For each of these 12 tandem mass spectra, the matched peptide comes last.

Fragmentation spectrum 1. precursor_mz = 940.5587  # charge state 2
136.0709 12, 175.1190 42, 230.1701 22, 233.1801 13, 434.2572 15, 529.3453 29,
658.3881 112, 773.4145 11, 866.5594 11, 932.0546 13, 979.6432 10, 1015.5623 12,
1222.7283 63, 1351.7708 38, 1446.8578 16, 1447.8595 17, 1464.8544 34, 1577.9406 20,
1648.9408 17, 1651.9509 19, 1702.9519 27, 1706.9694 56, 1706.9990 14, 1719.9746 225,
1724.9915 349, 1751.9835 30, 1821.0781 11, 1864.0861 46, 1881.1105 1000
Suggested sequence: [TMTpro]-EK[TMTpro]LQDEILQR (confident)
Molecular formula: C70[13C]14H144N18[15N]4O25
Monoisotopic mass: 1879.1024 Da
Bond coverage: 9 of 9
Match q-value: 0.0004
Precursor neutral mass: 1879.103 Da
Residues whose order the peaks leave open: none
Ions assigned: y1+ (175.1190), b1+ (434.2572), y4+ (529.3453), y5+ (658.3881), y6+ (773.4145), b2+ (866.5594), b3+ (979.6432), b5+ (1222.7283), b6+ (1351.7708), y9+ (1446.8578), y9+ iso1 (1447.8595), b7+ (1464.8544), b8+ (1577.9406)

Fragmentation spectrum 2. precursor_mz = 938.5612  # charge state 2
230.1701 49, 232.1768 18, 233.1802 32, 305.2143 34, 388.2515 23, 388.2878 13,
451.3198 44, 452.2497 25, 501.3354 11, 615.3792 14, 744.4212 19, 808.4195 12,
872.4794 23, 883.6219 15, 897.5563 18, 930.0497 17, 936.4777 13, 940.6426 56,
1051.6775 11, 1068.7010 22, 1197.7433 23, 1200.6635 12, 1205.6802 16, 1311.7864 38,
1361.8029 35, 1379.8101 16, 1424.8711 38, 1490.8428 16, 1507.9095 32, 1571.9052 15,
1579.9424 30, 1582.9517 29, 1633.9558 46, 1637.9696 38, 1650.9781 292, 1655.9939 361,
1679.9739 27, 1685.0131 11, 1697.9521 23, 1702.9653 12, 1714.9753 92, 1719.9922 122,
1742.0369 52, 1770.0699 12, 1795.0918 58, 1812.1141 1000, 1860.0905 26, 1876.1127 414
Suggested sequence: [TMTpro]-M[Oxidation]LNEQGK[TMTpro]K[TMTpro] (fairly confident)
Molecular formula: C63[13C]21H145N15[15N]6O23S
Monoisotopic mass: 1875.1070 Da
Bond coverage: 7 of 7
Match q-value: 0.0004
Precursor neutral mass: 1875.108 Da
Residues whose order the peaks leave open: none
Ions assigned: cleaved tag (305.2143), y1+ (451.3198), b1+ (452.2497), b2-CH4SO+ (501.3354), b3-CH4SO+ (615.3792), b4-CH4SO+ (744.4212), b4+ (808.4195), b5-CH4SO+ (872.4794), y2+ (883.6219), prec-NH3++ (930.0497), b5+ (936.4777), y3+ (940.6426), y4-NH3+ (1051.6775), y4+ (1068.7010), y5+ (1197.7433), y6+ (1311.7864), b7-CH4SO+ (1361.8029), y7+ (1424.8711), prec+ (1876.1127)

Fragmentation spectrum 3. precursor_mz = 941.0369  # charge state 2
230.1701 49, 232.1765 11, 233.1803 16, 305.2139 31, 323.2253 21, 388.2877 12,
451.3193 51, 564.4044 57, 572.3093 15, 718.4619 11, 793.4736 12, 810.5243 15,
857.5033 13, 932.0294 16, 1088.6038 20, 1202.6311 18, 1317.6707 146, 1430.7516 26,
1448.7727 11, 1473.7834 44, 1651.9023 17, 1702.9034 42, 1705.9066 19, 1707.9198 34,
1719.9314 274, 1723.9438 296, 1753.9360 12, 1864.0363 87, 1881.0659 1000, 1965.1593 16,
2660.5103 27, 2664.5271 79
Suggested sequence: [TMTpro]-QREQLENDLK[TMTpro] (fairly confident)
Molecular formula: C68[13C]14H139N19[15N]4O26
Monoisotopic mass: 1880.0613 Da
Bond coverage: 3 of 9
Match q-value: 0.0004
Precursor neutral mass: 1880.059 Da
Residues whose order the peaks leave open: Q1-E6, N7-D8
Ions assigned: cleaved tag (305.2139), y1+ (451.3193), y2+ (564.4044), y4+ (793.4736), prec-H2O++ (932.0294), b6+ (1088.6038), b8+ (1317.6707), b9+ (1430.7516), prec+ (1881.0659)

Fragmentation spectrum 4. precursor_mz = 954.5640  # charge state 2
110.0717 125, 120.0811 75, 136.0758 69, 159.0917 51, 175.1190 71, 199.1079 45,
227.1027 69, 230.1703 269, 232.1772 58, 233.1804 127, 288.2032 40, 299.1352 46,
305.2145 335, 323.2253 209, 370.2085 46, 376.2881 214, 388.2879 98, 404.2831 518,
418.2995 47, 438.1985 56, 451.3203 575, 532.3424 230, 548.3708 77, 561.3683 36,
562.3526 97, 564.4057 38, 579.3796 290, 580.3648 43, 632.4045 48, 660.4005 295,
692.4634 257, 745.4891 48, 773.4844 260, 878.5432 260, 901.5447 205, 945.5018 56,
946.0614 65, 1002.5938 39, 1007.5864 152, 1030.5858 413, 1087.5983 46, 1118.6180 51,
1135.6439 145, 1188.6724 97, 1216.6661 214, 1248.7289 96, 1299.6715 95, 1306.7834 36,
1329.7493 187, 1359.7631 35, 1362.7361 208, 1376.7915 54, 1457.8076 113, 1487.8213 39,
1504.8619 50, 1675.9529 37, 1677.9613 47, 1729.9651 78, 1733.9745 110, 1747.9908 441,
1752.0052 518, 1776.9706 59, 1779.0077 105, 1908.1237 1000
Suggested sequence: [TMTpro]-VQQLQEWLQK[TMTpro] (confident)
Molecular formula: C75[13C]14H144N18[15N]4O23
Monoisotopic mass: 1907.1126 Da
Bond coverage: 9 of 9
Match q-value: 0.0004
Precursor neutral mass: 1907.113 Da
Residues whose order the peaks leave open: none
Ions assigned: imm W (159.0917), cleaved tag (305.2145), QQL internal (370.2085), a1+ (376.2881), b1+ (404.2831), y1+ (451.3203), b2+ (532.3424), y2-H2O+ (561.3683), y2-NH3+ (562.3526), y2+ (579.3796), a3+ (632.4045), b3+ (660.4005), y3+ (692.4634), a4+ (745.4891), b4+ (773.4844), y4+ (878.5432), b5+ (901.5447), a6+ (1002.5938), y5+ (1007.5864), b6+ (1030.5858), y6-NH3+ (1118.6180), y6+ (1135.6439), a7+ (1188.6724), b7+ (1216.6661), y7+ (1248.7289), b8+ (1329.7493), y8-NH3+ (1359.7631), y8+ (1376.7915), b9+ (1457.8076), y9-NH3+ (1487.8213), prec+ (1908.1237)

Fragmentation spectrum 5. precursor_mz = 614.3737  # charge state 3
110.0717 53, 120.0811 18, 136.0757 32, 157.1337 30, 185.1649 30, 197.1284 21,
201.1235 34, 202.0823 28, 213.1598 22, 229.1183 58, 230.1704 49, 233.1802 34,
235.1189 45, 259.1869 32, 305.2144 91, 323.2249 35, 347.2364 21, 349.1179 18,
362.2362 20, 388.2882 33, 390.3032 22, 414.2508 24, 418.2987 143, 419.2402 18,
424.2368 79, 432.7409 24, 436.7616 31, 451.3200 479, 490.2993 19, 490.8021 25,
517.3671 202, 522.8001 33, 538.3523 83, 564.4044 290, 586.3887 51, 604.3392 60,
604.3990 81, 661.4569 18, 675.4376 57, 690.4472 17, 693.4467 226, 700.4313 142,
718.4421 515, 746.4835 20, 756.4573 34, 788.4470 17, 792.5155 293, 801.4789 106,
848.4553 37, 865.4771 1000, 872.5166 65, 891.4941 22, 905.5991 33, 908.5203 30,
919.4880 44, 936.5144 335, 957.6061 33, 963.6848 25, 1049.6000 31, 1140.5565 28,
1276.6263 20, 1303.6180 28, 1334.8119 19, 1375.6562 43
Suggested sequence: [TMTpro]-LVSNM[Oxidation]AIVEIK[TMTpro] (confident)
Molecular formula: C70[13C]14H147N15[15N]4O23S
Monoisotopic mass: 1840.0989 Da
Bond coverage: 10 of 10
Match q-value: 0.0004
Precursor neutral mass: 1840.099 Da
Residues whose order the peaks leave open: none
Ions assigned: IV-CO internal (185.1649), VE-CO internal (201.1235), SN internal (202.0823), IV internal (213.1598), VE internal (229.1183), cleaved tag (305.2144), SNM[Oxidation] internal (349.1179), a1+ (390.3032), b1+ (418.2987), y1+ (451.3200), b2+ (517.3671), y2+ (564.4044), b3-H2O+ (586.3887), b3+ (604.3990), y3-H2O+ (675.4376), a4+ (690.4472), y3+ (693.4467), b4-H2O+ (700.4313), b4+ (718.4421), y4+ (792.5155), b5-CH4SO+ (801.4789), b5-NH3+ (848.4553), b5+ (865.4771), b6-CH4SO+ (872.5166), y5+ (905.5991), a6+ (908.5203), b6-NH3+ (919.4880), b6+ (936.5144), b7+ (1049.6000)

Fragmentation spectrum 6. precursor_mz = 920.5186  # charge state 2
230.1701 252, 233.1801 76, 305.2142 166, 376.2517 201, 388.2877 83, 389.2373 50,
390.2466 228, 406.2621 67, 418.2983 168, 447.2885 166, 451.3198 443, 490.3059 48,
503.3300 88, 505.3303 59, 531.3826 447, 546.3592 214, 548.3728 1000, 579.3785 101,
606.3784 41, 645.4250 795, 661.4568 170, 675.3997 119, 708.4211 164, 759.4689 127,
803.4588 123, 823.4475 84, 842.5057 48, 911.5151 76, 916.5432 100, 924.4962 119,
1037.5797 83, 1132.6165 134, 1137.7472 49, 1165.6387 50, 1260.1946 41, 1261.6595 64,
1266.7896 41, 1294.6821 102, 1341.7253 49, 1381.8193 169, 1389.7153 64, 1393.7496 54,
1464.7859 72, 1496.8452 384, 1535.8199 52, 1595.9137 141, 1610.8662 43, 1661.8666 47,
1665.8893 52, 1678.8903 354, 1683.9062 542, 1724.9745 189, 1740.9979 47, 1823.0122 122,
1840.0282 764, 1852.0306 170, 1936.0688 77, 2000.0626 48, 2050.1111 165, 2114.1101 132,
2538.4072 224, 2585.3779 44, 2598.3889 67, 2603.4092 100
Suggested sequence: [TMTpro]-AAVEQLTDEQK[TMTpro] (confident)
Molecular formula: C67[13C]14H136N16[15N]4O27
Monoisotopic mass: 1839.0235 Da
Bond coverage: 10 of 10
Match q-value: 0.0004
Precursor neutral mass: 1839.023 Da
Residues whose order the peaks leave open: none
Ions assigned: cleaved tag (305.2142), b1+ (376.2517), b2+ (447.2885), y1+ (451.3198), b3+ (546.3592), y2+ (579.3785), b4+ (675.3997), y3+ (708.4211), b5+ (803.4588), y4+ (823.4475), prec-H2O++ (911.5151), b6+ (916.5432), y5+ (924.4962), y6+ (1037.5797), b8+ (1132.6165), y7+ (1165.6387), b9+ (1261.6595), y8+ (1294.6821), b10+ (1389.7153), y9+ (1393.7496), y10+ (1464.7859), prec+ (1840.0282)

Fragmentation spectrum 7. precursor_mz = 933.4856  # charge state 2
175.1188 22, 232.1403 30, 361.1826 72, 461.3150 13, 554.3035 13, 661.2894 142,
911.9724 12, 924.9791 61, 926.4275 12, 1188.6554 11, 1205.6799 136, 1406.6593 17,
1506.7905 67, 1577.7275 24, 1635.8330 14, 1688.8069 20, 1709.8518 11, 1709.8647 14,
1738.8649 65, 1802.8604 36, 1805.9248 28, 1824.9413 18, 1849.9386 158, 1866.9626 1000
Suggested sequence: [TMTpro]-RTAALSSVDGQDEGR (fairly confident)
Molecular formula: C69[13C]7H129N23[15N]2O29
Monoisotopic mass: 1864.9564 Da
Bond coverage: 5 of 14
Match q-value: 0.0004
Precursor neutral mass: 1864.957 Da
Residues whose order the peaks leave open: T2-D9, G10-D12
Ions assigned: y1+ (175.1188), y2+ (232.1403), y3+ (361.1826), b1+ (461.3150), y6+ (661.2894), prec-NH3++ (924.9791), b9-NH3+ (1188.6554), b9+ (1205.6799)

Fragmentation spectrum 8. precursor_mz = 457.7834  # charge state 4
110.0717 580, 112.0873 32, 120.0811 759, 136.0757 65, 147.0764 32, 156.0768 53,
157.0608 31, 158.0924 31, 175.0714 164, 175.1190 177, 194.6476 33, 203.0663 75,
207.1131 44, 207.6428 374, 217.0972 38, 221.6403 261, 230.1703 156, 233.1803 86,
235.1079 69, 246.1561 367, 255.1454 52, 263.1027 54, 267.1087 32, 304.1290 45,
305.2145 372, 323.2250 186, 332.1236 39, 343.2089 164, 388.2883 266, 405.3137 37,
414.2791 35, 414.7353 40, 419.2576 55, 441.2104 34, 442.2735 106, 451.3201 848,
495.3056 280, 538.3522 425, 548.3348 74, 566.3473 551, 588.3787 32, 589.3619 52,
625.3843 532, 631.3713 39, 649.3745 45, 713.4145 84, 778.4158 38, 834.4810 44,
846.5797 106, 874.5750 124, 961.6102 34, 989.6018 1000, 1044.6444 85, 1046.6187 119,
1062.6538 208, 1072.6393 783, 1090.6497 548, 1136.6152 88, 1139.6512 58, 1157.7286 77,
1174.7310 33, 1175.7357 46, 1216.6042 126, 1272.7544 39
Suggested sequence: [TMTpro]-HK[TMTpro]DTISSK[TMTpro] (confident)
Molecular formula: C62[13C]21H141N15[15N]6O23
Monoisotopic mass: 1827.1036 Da
Bond coverage: 7 of 7
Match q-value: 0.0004
Precursor neutral mass: 1827.104 Da
Residues whose order the peaks leave open: none
Ions assigned: imm H (110.0717), SS-CO internal (147.0764), SS-H2O internal (157.0608), SS internal (175.0714), b1++ (221.6403), cleaved tag (305.2145), a1+ (414.2791), b1+ (442.2735), y1+ (451.3201), b3++ (495.3056), y2+ (538.3522), K[TMTpro]D internal (548.3348), y3+ (625.3843), a2+ (846.5797), b2+ (874.5750), a3+ (961.6102), b3+ (989.6018), a4+ (1062.6538), b4-H2O+ (1072.6393), b4+ (1090.6497), b6-H2O+ (1272.7544)

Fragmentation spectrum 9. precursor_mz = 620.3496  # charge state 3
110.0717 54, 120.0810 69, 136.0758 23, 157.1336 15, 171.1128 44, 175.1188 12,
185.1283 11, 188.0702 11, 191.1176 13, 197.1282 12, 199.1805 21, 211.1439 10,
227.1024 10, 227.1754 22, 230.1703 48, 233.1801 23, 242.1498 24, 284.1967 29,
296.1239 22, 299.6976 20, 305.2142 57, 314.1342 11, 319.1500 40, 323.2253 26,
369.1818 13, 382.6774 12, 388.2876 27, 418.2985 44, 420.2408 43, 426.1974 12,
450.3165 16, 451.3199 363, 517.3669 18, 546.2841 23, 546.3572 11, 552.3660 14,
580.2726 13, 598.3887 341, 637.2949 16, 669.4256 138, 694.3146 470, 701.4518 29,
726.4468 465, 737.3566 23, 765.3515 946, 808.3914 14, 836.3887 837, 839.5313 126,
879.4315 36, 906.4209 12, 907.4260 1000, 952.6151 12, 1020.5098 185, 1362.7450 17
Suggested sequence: [TMTpro]-DC[Carbamidomethyl]GGAAAILGAFK[TMTpro] (confident)
Molecular formula: C70[13C]14H137N17[15N]4O23S
Monoisotopic mass: 1858.0268 Da
Bond coverage: 12 of 12
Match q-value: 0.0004
Precursor neutral mass: 1858.027 Da
Residues whose order the peaks leave open: none
Ions assigned: imm F (120.0810), AI-CO internal (157.1336), LG internal (171.1128), AI internal (185.1283), IL-CO internal (199.1805), IL internal (227.1754), LGA internal (242.1498), ILG internal (284.1967), y2++ (299.6976), cleaved tag (305.2142), b1+ (420.2408), y1+ (451.3199), b2+ (580.2726), y2+ (598.3887), b3+ (637.2949), y3+ (669.4256), b4+ (694.3146), y4+ (726.4468), a5+ (737.3566), b5+ (765.3515), a6+ (808.3914), b6+ (836.3887), y5+ (839.5313), a7+ (879.4315), b7+ (907.4260), y6+ (952.6151), b8+ (1020.5098)

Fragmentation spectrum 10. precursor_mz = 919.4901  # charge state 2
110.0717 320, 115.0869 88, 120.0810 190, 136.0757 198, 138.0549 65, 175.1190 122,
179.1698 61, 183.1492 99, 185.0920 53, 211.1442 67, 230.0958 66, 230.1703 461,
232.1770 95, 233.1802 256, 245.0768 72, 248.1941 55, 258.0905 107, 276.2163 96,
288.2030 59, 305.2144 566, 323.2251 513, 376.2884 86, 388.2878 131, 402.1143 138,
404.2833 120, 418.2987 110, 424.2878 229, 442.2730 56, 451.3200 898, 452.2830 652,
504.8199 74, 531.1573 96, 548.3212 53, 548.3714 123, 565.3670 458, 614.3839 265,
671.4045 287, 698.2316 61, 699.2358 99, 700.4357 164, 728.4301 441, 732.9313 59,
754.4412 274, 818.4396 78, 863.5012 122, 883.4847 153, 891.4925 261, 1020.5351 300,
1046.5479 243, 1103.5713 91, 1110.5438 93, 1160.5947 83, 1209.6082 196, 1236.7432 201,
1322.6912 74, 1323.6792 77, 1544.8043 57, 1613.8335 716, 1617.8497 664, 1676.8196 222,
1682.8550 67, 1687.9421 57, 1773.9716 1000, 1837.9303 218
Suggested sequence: [TMTpro]-FLYYEM[Oxidation]GYK[TMTpro] (confident)
Molecular formula: C76[13C]14H130N12[15N]4O22S
Monoisotopic mass: 1836.9617 Da
Bond coverage: 8 of 8
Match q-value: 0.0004
Precursor neutral mass: 1836.966 Da
Residues whose order the peaks leave open: none
Ions assigned: imm F (120.0810), imm Y (136.0757), cleaved tag (305.2144), a1+ (424.2878), y1+ (451.3200), b1+ (452.2830), b2+ (565.3670), y2+ (614.3839), y3+ (671.4045), a3+ (700.4357), b3+ (728.4301), y4-CH4SO+ (754.4412), y4+ (818.4396), a4+ (863.5012), y5-CH4SO+ (883.4847), b4+ (891.4925), b5+ (1020.5351), y6-CH4SO+ (1046.5479), b6-CH4SO+ (1103.5713), y6+ (1110.5438), b7-CH4SO+ (1160.5947), y7-CH4SO+ (1209.6082), y8-CH4SO+ (1322.6912)

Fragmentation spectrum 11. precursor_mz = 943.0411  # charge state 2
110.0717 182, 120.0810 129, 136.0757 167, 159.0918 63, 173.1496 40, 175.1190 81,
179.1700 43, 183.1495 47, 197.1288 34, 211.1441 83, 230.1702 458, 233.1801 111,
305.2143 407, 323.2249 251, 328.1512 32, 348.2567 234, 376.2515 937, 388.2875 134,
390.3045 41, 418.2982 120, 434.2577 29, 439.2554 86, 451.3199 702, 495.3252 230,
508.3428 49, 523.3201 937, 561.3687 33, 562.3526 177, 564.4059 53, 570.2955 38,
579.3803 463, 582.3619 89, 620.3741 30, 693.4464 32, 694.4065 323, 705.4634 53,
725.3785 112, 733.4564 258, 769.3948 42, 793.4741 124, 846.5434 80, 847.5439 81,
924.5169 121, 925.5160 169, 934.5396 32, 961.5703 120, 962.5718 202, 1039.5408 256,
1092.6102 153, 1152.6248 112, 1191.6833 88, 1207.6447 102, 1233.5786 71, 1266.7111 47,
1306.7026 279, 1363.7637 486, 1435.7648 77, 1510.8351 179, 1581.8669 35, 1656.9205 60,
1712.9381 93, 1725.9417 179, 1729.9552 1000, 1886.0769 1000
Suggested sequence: [TMTpro]-AFPLLDMVDQK[TMTpro] (confident)
Molecular formula: C74[13C]14H143N15[15N]4O23S
Monoisotopic mass: 1884.0676 Da
Bond coverage: 10 of 10
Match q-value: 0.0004
Precursor neutral mass: 1884.068 Da
Residues whose order the peaks leave open: none
Ions assigned: imm F (120.0810), PL-CO internal (183.1495), PL internal (211.1441), cleaved tag (305.2143), a1+ (348.2567), b1+ (376.2515), PLLD internal (439.2554), y1+ (451.3199), a2+ (495.3252), b2+ (523.3201), y2-H2O+ (561.3687), y2-NH3+ (562.3526), PLLDM internal (570.2955), y2+ (579.3803), b3+ (620.3741), y3+ (694.4065), a4+ (705.4634), b4+ (733.4564), y4+ (793.4741), b5+ (846.5434), b5+ iso1 (847.5439), y5+ (924.5169), b6+ (961.5703), y6+ (1039.5408), b7+ (1092.6102), y7+ (1152.6248), b8+ (1191.6833), b9+ (1306.7026)

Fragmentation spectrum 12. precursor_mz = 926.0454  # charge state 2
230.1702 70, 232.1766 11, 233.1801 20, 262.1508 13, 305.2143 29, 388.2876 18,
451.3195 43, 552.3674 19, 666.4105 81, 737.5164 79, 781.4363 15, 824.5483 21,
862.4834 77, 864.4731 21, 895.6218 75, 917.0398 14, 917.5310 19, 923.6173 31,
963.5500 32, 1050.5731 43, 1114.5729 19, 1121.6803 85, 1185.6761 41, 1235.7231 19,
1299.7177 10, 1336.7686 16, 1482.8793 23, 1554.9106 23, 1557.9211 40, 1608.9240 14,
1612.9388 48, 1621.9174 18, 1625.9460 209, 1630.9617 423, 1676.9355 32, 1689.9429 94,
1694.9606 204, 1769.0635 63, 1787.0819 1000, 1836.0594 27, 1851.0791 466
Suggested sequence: [TMTpro]-K[TMTpro]SVM[Oxidation]DNTK[TMTpro] (fairly confident)
Molecular formula: C61[13C]21H142N14[15N]6O24S
Monoisotopic mass: 1850.0753 Da
Bond coverage: 7 of 7
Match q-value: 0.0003
Precursor neutral mass: 1850.076 Da
Residues whose order the peaks leave open: none
Ions assigned: cleaved tag (305.2143), y1+ (451.3195), y2+ (552.3674), y3+ (666.4105), b1+ (737.5164), y4+ (781.4363), b2+ (824.5483), y5-CH4SO+ (864.4731), a3+ (895.6218), prec-H2O++ (917.0398), prec-NH3++ (917.5310), b3+ (923.6173), y7-CH4SO+ (1050.5731), y7+ (1114.5729), b5-CH4SO+ (1121.6803), b5+ (1185.6761), b6-CH4SO+ (1235.7231), b6+ (1299.7177), b7-CH4SO+ (1336.7686), prec+ (1851.0791)

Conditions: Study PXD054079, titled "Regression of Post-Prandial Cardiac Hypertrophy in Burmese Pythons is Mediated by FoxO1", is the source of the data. This one is from Python bivittatus. Digested with trypsin. Acquisition was done on Q Exactive HF-X. Peaks come from MaxQuant's processed lists, in which most multiply charged fragments are given as 1+.